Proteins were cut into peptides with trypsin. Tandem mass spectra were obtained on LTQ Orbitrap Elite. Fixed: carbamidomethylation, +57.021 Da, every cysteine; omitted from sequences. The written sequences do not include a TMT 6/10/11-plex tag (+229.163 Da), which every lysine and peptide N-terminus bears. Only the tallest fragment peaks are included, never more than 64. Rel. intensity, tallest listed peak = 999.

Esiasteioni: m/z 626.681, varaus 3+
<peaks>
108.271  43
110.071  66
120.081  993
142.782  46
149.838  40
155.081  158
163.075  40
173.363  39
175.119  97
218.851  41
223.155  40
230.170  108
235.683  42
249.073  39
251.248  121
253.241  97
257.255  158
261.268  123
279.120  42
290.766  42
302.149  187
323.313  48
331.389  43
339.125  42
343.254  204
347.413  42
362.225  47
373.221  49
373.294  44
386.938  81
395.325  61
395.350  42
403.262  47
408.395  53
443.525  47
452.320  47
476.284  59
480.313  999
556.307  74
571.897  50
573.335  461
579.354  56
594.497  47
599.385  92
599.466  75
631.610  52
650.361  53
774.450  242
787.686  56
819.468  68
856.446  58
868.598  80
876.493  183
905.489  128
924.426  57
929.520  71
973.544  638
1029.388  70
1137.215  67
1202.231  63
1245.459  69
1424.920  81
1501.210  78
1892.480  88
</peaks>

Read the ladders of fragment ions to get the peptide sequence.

The precursor appears at m/z 626.681 with charge 3+; its neutral mass is 1877.021 Da.

y ions read from the C-terminal end; the starting point is water plus a proton (19.018):
y1 175.119: +156.101 = R
y 476.284: +301.165 = an unassigned stretch
y 573.335: +97.051 = P
y 819.468: +246.133 = tentatively F + V, order unknown
y 876.493: +57.025 = G
y 973.544: +97.051 = P
Last y -> MH+ (whole peptide): 904.48 = an unassigned stretch

b-ion series, N-terminus onward, starting at 1.007 (a proton):
b1 343.254: +342.247 = L/I with the terminal +229.16
b2 480.313: +137.059 = H
b4 774.450: +294.137 = tentatively F + F
b5 905.489: +131.039 = M

Combined: LH[294.137 Da]MPG[246.133 Da]P[301.165 Da]R. These steps give only the mass of each gap. L = Leu or Ile.

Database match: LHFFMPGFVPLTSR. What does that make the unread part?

294.137: FF, 294.137 by calculation
246.133: FV, 246.137 by calculation
301.165: LTS, 301.164 by calculation
Total: 1877.022 Da calculated, 1877.021 Da from the precursor.

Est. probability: 99%
Labelled peaks:
- imm(H), 110.071
- imm(F), 120.081
- internal-PG, 155.081
- y1, 175.119
- intact tag, 230.170
- internal-PGF, 302.149
- b1, 343.254
- a2, 452.320
- y4, 476.284
- b2, 480.313
- y5-NH3, 556.307
- y5, 573.335
- a3, 599.385
- b4, 774.450
- y7, 819.468
- y8, 876.493
- b5, 905.489
- y9, 973.544